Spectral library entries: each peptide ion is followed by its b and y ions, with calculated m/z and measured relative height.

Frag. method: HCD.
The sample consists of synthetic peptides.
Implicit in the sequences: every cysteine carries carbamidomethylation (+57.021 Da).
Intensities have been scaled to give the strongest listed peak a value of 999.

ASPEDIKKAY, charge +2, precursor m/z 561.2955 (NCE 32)
159.076 70 b(2)
182.081 120 y(1)
253.118 60 y(2)
381.213 70 y(3)
433.735 30 y(7)++
482.261 999 y(8)++
509.308 40 y(4)
525.777 130 y(9)++
622.392 50 y(5)
737.419 110 y(6)
866.462 80 y(7)
963.515 110 y(8)

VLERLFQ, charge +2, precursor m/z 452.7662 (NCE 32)
213.160 210 b(2)
342.202 40 b(3)
563.330 380 y(4)
692.373 999 y(5)
805.457 270 y(6)

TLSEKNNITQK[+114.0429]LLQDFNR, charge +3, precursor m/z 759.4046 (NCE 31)
175.119 150 y(1)
215.139 370 b(2)
289.162 90 y(2)
436.230 230 y(3)
551.257 330 y(4)
565.296 50 b(10)++
574.315 130 y(8)++
638.344 60 y(9)++
673.352 70 b(6)
679.316 589 y(5)
686.365 260 b(11)++
688.868 80 y(10)++
787.394 210 b(7)
792.400 999 y(6)
900.479 210 b(8)
905.484 689 y(7)
923.500 110 y(14)++
1001.526 110 b(9)
1031.537 480 y(16)++
1129.585 130 b(10)
1147.622 310 y(8)
1275.680 130 y(9)
1376.728 70 y(10)

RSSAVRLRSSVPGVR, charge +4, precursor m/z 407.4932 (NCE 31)
175.119 360 y(1)
214.634 480 y(4)++
274.187 53 y(2)
309.526 93 b(8)+++
331.172 40 b(3)
331.209 226 y(3)
338.537 53 b(9)+++
367.548 173 b(10)+++
400.570 107 b(11)+++
402.210 160 b(4)
409.254 13 y(11)+++
428.262 999 y(4)
432.921 40 b(12)+++
451.928 373 b(13)+++
461.944 27 y(13)+++
484.951 186 b(14)+++
485.793 107 y(9)++
490.955 373 y(14)+++
501.278 27 b(5)
527.330 53 y(5)
550.818 13 b(10)++
600.352 40 b(11)++
614.362 53 y(6)
677.389 107 b(13)++
701.394 27 y(7)